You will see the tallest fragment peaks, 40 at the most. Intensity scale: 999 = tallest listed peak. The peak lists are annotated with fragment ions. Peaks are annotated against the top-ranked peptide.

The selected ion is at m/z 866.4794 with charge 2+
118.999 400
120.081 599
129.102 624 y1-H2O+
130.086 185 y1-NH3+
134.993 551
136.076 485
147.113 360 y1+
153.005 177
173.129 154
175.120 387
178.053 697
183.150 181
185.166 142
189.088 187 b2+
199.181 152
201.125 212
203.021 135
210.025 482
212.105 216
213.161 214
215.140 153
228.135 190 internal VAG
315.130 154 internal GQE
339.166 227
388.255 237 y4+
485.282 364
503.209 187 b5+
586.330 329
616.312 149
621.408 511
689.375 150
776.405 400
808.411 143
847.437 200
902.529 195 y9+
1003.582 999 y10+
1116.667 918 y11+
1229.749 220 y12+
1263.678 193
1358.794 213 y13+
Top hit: STGQEIITNLSTVAGLK
Confidence: 0.99
Modifications: none | Molecular formula: C74H130N20O27 | Error: +1.6 ppm | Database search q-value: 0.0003 | Species: Saccharomyces cerevisiae | Precursor neutral mass: 1730.944 Da

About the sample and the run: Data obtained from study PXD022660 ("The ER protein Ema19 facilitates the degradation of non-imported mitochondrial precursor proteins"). The study covers Chlamydomonas reinhardtii and Saccharomyces cerevisiae. Conditions of this sample: material: cell lysate; medium: full medium with 2% glucose; extract: GFP-Trap co-immunoprecipitation, on-bead tryptic digest. Proteolytic enzyme: trypsin. The mass spectrometer used for acquisition was Q Exactive HF. Processing: isotope clusters collapsed and converted to charge 1; other peaks left as measured.